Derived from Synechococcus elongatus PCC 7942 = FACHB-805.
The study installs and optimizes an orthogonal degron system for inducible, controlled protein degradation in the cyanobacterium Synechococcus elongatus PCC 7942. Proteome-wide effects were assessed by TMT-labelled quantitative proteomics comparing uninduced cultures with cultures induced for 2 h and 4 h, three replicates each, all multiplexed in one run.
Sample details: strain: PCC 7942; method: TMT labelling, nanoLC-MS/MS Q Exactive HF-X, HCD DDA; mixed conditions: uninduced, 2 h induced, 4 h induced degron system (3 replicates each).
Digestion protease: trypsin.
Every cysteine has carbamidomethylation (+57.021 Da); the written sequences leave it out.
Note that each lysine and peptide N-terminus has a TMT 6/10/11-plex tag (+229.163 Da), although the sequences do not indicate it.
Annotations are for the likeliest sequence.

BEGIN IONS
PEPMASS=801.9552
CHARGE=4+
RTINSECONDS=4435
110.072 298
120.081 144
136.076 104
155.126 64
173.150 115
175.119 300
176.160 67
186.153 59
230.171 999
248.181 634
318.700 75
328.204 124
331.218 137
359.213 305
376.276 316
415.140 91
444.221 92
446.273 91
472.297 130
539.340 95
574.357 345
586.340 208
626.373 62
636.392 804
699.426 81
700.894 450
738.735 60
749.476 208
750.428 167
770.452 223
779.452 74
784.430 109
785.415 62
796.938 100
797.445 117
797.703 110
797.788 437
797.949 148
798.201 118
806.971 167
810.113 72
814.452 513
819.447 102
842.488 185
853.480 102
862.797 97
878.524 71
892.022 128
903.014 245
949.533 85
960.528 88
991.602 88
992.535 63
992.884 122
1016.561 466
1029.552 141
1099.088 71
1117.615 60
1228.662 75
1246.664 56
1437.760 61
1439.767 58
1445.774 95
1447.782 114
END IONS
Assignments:
mz,ion
376.276,y1 +K
539.340,y2 +Y
636.392,y3 +P
318.700,y3(2+)
749.476,y4 +I
878.524,y5 +E
991.602,y6 +L
574.357,y7(2+) +R
796.938,y11(2+)
853.480,y12(2+) +L
903.014,y13(2+) +V
960.528,y14(2+) +D
797.788,y16(3+) +NK
949.533,y20(3+)
359.213,b1 +E
472.297,b2 +L
586.340,b3 +N
699.426,b4 +L
814.452,b5 +D
700.894,b8(2+) +NKD
750.428,b9(2+) +V
806.971,b10(2+) +L
842.488,b11(2+) +A
892.022,b12(2+) +V
1029.552,b14(2+) +CD
738.735,b15(3+) +R
1228.662,b17(2+) +LE
819.447,b17(3+)
1099.088,b15-17(2+)
331.218,a1
797.445,p-18(4+)
797.703,p-17(4+)
136.076,imm(Y)
230.171,whole tag
797.949,p-17(4+) isotope
798.201,p-17(4+) 2nd isotope
Potential peptides:
1) ELNLDNKDVLAVCDRLEIPYK [confident, 99%]
Modifications: only the fixed ones; Molecular formula: C134[13C]12H241N32[15N]3O42S; Calculated mass: 3203.7833 Da; Error: +2.6 ppm; Bonds covered: 18 of 20; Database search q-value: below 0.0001; Precursor neutral mass: 3203.792 Da; Residues the ladder does not order: N6-K7, C13-D14